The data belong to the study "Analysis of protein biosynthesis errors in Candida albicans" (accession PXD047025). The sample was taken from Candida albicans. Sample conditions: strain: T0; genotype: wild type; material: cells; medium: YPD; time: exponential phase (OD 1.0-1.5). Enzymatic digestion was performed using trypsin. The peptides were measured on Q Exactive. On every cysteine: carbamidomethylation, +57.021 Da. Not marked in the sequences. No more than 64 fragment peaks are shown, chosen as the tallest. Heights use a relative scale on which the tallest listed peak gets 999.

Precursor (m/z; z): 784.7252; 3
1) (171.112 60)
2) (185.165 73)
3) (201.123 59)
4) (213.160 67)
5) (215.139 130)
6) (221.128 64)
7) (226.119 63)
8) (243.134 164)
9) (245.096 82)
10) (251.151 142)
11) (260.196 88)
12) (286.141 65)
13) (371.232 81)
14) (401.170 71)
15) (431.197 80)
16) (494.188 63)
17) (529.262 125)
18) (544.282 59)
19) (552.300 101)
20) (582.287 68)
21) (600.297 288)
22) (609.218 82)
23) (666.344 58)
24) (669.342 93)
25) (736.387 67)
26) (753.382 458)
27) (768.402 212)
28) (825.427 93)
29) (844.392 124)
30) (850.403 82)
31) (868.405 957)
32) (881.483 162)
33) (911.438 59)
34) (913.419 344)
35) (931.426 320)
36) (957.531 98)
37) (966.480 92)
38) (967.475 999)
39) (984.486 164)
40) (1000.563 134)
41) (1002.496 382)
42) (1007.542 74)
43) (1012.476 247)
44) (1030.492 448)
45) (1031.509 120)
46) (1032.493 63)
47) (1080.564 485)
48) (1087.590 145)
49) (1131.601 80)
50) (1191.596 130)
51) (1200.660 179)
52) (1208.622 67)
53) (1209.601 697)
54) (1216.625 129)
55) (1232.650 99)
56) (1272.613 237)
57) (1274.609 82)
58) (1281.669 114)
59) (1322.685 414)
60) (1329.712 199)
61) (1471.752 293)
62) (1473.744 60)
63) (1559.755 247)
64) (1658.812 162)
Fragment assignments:
171.112 b2
185.165 int(VI-CO)
213.160 int(VI)
215.139 int(IE-CO)
243.134 int(IE)
245.096 int(PM(+15.99))
260.196 y2
286.141 b3
371.232 y3-H2O
401.170 b4
431.197 int(PM(+15.99)SV)
494.188 int(SNYE)
529.262 b5
544.282 int(PM(+15.99)SVI)
552.300 y4
582.287 b6-H2O
600.297 b6
666.344 y5
753.382 y6
844.392 b8
850.403 y7-H2O
868.405 y7
913.419 b9-H2O
931.426 b9
967.475 y8
1002.496 a10
1012.476 b10-H2O
1030.492 b10
1080.564 y9
1191.596 y10-H2O
1208.622 b12-CH4SO
1209.601 y10
1272.613 b12
1322.685 y11
Ranking:
  LGDDKAPM(+15.99)SVIELVDSNYEIK 99%
Elemental formula: C102H166N24O37S
Calculated mass: 2351.1566 Da
Matched intensity: 69%
Bonds covered: 16 of 20
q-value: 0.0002
Protein match: Mitochondrial 54S ribosomal protein YmL8 (MRPL8, Q59RQ4)
Position in protein: 117-137
Protein's organism: Candida albicans
Order not shown by the fragments: L1-G2, P7-M8, Y18-E19, I20-K21